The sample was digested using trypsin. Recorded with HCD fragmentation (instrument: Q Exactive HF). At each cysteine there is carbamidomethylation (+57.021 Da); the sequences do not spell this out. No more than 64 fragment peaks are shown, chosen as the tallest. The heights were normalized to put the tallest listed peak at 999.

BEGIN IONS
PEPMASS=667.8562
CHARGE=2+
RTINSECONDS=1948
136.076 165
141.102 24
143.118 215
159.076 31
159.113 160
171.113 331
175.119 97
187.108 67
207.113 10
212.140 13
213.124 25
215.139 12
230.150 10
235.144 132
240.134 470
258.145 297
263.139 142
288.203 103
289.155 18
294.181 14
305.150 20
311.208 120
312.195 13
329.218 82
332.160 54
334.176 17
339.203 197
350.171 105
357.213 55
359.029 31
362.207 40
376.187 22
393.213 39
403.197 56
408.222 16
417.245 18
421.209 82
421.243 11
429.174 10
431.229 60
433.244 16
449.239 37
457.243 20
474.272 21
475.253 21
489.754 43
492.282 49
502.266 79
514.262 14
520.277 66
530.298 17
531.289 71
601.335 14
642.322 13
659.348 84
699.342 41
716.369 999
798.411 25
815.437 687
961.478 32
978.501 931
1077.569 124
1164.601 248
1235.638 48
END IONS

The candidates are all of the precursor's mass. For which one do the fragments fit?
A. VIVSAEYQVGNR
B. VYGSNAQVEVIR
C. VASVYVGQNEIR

Answer: C (VASVYVGQNEIR).

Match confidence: very strong, 99%
Annotated peaks: 136.076: imm. Y; 143.118: a2+; 159.076: internal AS; 159.113: internal SV-CO; 171.113: b2+; 175.119: y1+; 187.108: internal SV; 230.150: a3+; 235.144: internal VY-CO; 240.134: b3-H2O+; 258.145: b3+; 263.139: internal VY; 288.203: y2+; 329.218: a4+; 339.203: b4-H2O+; 350.171: y6-NH3++; 357.213: b4+; 362.207: internal VYV; 408.222: y7++; 417.245: y3+; 421.209: internal ASVY; 429.174: internal GQNE; 449.239: internal SVYV; 489.754: y8++; 492.282: a5+; 502.266: b5-H2O+; 514.262: y4-NH3+; 520.277: b5+; 531.289: y4+; 601.335: b6-H2O+; 642.322: y5-NH3+; 659.348: y5+; 699.342: y6-NH3+; 716.369: y6+; 798.411: y7-NH3+; 815.437: y7+; 961.478: y8-NH3+; 978.501: y8+; 1077.569: y9+; 1164.601: y10+; 1235.638: y11+